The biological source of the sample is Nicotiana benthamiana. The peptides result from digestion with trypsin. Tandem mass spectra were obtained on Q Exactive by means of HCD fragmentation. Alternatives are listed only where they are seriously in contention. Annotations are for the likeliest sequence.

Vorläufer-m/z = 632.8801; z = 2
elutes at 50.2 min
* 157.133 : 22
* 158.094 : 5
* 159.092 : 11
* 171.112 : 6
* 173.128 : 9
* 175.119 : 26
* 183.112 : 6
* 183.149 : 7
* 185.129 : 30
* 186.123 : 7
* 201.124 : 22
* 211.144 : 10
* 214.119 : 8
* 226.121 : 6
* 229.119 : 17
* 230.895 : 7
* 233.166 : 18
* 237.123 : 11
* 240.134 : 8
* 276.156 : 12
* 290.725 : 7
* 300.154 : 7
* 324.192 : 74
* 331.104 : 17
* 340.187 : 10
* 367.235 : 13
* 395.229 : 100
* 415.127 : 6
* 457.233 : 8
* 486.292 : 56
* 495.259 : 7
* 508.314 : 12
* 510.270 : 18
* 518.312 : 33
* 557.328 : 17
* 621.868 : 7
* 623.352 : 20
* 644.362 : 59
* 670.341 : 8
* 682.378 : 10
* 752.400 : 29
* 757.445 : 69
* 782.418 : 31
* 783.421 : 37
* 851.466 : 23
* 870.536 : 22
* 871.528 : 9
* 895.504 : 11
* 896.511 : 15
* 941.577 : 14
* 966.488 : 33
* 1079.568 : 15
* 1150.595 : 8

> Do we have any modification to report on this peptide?
Yes, list cyclisation to pyroglutamate on the N-terminus.

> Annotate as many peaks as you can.
276.156 y2 | 486.292 y4 | 557.328 y5 | 644.362 y6 | 757.445 y7 | 870.536 y8 | 941.577 y9 | 324.192 b3 | 395.229 b4 | 508.314 b5 | 367.235 a4 | 157.133 internal-AL-CO | 171.112 internal-VA | 173.128 internal-LS-CO | 183.112 internal-LS-H2O | 183.149 internal-PL-CO | 185.129 internal-AL | 201.124 internal-LS | 211.144 internal-PL | 340.187 internal-PLE

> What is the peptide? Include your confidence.
- [Gln->pyro-Glu]-QIVALLSAPLEK (99%)
Probable second peptide in the scan: EAVNVSLGNLLTYPFVR [z=3] - 175.119 y1 | 300.154 b3 | 518.312 y4 | 782.418 y6 | 895.504 y7